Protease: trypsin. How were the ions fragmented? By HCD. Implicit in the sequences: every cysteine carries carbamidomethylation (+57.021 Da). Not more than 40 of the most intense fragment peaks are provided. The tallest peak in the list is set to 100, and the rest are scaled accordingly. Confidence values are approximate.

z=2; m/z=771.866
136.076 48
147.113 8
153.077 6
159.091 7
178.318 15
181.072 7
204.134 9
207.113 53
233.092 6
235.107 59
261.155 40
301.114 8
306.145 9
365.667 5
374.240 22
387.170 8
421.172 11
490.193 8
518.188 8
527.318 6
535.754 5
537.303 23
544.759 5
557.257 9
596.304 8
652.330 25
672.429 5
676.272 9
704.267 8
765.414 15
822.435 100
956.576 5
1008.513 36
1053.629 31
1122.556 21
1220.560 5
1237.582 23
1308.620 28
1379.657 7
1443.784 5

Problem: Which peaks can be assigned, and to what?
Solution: {"147.113": "y1", "204.134": "y2", "261.155": "y3", "374.240": "y4", "537.303": "y5", "652.330": "y6", "765.414": "y7", "822.435": "y8", "1008.513": "y9", "1122.556": "y10", "1237.582": "y11", "1308.620": "y12", "1379.657": "y13", "235.107": "b2", "306.145": "b3", "421.172": "b4", "1220.560": "y11-17", "518.188": "b5-17", "704.267": "b6-17", "207.113": "a2", "301.114": "int ADN", "136.076": "imm. Y", "159.091": "imm. W"}

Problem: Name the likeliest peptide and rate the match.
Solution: YAADNWGLDYLGGK (almost certain, 99%)

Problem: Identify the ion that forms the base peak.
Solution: What appears at m/z 822.435 is y8, namely the last 8 residues (GLDYLGGK), charge 1+.

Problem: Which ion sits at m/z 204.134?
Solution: The m/z 204.134 peak is y2, meaning the last 2 residues (GK), charge 1+.